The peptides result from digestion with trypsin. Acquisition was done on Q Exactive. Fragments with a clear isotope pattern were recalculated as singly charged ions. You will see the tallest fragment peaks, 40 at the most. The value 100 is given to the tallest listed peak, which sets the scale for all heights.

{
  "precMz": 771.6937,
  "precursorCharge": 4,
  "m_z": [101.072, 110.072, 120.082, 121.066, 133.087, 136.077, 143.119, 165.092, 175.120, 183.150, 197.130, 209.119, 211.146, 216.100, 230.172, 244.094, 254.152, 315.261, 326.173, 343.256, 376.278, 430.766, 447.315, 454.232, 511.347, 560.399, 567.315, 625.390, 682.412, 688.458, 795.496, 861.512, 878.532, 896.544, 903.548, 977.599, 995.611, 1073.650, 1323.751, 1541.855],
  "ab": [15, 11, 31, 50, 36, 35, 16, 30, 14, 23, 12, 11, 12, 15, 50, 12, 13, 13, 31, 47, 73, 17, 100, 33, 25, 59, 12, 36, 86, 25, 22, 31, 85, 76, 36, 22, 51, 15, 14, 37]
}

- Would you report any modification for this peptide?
  Yes, modified as follows: a TMT 6/10/11-plex tag on the N-terminus and a TMT 6/10/11-plex tag on K25.

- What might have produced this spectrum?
  (+229.16)-LPANGLTVPLDQLQASYAVSQQLAK(+229.16) - 99%

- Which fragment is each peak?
  101.072 is immonium Q; 136.077 is immonium Y; 183.150 is internal-PL-CO; 197.130 is internal-VP; 211.146 is internal-PL; 216.100 is internal-SQ; 230.172 is cleaved tag; 244.094 is internal-DQ; 315.261 is a1; 326.173 is internal-PLD; 343.256 is b1; 376.278 is y1; 447.315 is y2; 454.232 is internal-PLDQ; 511.347 is b3; 560.399 is y3; 567.315 is internal-PLDQL; 625.390 is b4; 682.412 is b5; 688.458 is y4; 795.496 is b6; 878.532 is b7-H2O; 896.544 is b7; 903.548 is y6; 977.599 is b8-H2O; 995.611 is b8; 1073.650 is y8; 1323.751 is y10